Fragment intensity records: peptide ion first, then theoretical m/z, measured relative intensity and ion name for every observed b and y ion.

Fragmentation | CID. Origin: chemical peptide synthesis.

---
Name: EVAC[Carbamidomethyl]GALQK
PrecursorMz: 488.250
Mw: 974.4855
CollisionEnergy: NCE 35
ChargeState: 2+
mz: [147.11, 229.12, 258.66, 275.17, 300.16, 338.68, 374.19, 388.26, 423.73, 459.29, 460.19, 516.31, 517.21, 588.24, 676.34, 701.33, 747.38, 829.39]
rel_int: [80, 90, 40, 130, 40, 320, 769, 220, 20, 100, 60, 999, 220, 20, 370, 30, 420, 50]
ion: ["y1", "b2", "y5++", "y2", "b3", "y6++", "y7++", "y3", "y8++", "y4", "b4", "y5", "b5", "b6", "y6", "b7", "y7", "b8"]

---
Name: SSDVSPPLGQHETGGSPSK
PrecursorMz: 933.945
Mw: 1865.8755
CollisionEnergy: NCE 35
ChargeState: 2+
mz: [331.20, 476.20, 532.27, 633.32, 647.82, 696.82, 739.87, 762.36, 783.39, 789.40, 846.91, 860.89, 899.42, 968.47, 1027.48, 1084.50, 1105.53, 1197.59, 1234.57, 1294.64, 1335.62, 1391.69, 1392.64, 1449.66, 1478.72, 1536.69]
rel_int: [20, 30, 20, 40, 50, 999, 200, 30, 30, 120, 50, 10, 70, 20, 20, 150, 20, 20, 40, 100, 20, 370, 30, 10, 90, 60]
ion: ["y3", "b5", "y6", "y7", "y13++", "b14++", "y15++", "y8", "b8", "y16++", "y17++", "b18++", "y9", "b10", "y10", "y11", "b11", "y12", "b12", "y13", "b13", "y14", "b14", "b15", "y15", "b16"]

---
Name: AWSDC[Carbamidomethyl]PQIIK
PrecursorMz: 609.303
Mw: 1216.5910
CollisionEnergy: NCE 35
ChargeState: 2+
mz: [258.12, 260.20, 345.16, 373.28, 460.18, 480.74, 501.34, 573.78, 598.39, 620.21, 758.42, 845.32, 873.45, 958.41, 960.48, 1071.49]
rel_int: [278, 55, 55, 42, 69, 42, 55, 83, 208, 69, 153, 69, 153, 125, 999, 166]
ion: ["b2", "y2", "b3", "y3", "b4", "y8++", "y4", "y9++", "y5", "b5", "y6", "b7", "y7", "b8", "y8", "b9"]

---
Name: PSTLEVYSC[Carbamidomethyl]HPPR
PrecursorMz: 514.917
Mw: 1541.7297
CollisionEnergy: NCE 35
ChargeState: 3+
mz: [175.12, 185.09, 253.65, 272.17, 286.14, 333.66, 369.22, 377.18, 399.22, 458.71, 506.28, 508.24, 528.27, 572.76, 587.76, 627.33, 629.31, 636.29, 666.31, 679.83, 684.82, 723.35, 753.35, 790.40, 916.41, 1015.48]
rel_int: [40, 50, 20, 40, 20, 10, 320, 50, 20, 160, 110, 110, 40, 529, 60, 60, 430, 10, 40, 999, 50, 420, 60, 20, 40, 10]
ion: ["y1", "b2", "y4++", "y2", "b3", "y5++", "y3", "y6++", "b4", "y7++", "y4", "y8++", "b5", "y9++", "b10++", "b6", "y10++", "b11++", "y5", "y11++", "b12++", "y12++", "y6", "b7", "y7", "y8"]